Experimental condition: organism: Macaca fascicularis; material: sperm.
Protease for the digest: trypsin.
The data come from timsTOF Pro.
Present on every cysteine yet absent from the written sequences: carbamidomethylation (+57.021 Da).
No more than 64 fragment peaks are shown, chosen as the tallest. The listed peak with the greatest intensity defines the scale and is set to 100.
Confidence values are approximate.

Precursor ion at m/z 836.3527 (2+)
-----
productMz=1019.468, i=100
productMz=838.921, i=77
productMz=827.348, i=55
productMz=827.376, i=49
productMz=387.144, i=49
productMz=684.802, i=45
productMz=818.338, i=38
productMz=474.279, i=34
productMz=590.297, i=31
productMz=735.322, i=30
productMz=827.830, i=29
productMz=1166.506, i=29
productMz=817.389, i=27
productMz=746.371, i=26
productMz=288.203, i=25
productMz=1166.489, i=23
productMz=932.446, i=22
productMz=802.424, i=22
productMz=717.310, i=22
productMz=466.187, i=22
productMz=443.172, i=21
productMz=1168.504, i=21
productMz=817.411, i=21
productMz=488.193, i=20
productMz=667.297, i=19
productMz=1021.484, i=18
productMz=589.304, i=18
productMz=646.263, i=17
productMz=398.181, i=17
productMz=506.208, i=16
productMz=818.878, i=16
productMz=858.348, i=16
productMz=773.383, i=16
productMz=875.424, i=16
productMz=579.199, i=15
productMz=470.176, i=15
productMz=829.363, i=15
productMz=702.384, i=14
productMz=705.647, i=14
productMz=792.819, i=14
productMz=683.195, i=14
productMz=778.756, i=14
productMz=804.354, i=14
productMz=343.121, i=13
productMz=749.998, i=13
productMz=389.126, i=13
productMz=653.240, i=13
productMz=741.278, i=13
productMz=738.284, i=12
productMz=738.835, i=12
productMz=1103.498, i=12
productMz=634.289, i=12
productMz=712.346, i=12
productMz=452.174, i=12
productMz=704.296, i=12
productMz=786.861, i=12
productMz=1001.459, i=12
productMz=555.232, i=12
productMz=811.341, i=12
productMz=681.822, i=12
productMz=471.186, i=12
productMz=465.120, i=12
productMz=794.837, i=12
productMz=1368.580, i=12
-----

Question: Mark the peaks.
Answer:
y2	288.20
y3	474.28
y4	589.30
y5	702.38
y6	817.41
y7	932.45
y8	1019.47
y9	1166.51
y10^2	634.29
y11	1368.58
y11^2	684.80
y12^2	735.32
b5	506.21
b6	653.24
y8-18	1001.46
b4-18	387.14
b5-18	488.19
precursor-64^2	804.35
precursor-18^2	827.35
precursor-17^2	827.83

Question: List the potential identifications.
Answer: SDTTTM(+15.99)SDDIDWLR
Chance of being right: 0.99

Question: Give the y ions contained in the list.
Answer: y2, y3, y4, y5, y6, y7, y8, y9, y10, y11 and y12.

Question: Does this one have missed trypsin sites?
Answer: No, none.

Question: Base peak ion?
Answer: The ion at m/z 1019.468 is y8, corresponding to the last 8 residues (SDDIDWLR), charge 1+.

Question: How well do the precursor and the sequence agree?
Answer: The theoretical value, m/z 836.3620, yields a relative error of -11.1 ppm.